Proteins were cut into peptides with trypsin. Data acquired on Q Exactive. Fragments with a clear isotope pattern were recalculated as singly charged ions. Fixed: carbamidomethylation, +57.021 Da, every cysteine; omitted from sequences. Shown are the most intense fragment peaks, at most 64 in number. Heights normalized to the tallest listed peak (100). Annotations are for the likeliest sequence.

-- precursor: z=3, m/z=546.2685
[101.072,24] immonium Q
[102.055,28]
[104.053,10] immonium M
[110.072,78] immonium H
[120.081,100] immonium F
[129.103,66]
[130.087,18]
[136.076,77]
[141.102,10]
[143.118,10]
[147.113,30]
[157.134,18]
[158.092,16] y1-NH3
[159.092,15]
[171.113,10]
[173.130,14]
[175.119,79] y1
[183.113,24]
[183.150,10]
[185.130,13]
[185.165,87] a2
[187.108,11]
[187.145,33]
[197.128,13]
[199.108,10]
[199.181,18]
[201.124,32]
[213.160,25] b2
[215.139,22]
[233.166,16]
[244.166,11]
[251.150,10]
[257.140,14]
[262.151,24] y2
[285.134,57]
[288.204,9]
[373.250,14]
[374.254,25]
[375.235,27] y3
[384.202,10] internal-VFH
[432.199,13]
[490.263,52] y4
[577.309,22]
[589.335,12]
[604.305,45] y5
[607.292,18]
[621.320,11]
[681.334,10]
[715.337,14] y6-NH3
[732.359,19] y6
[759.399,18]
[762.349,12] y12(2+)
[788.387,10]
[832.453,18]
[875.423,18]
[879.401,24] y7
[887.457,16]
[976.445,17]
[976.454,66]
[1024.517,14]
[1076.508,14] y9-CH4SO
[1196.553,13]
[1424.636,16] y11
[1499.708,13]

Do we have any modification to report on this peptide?
The answer is yes: oxidation on M7.

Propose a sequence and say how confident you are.
LVFHFNM[+15.9949]QNDLSR
Reliability: almost certain, 99%

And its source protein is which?
Syntaxin binding protein 1, putative (Tb09.160.0780, Q38FW1), residues 151 to 163.

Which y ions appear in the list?
y1, y2, y3, y4, y5, y6, y7, y11 and y12.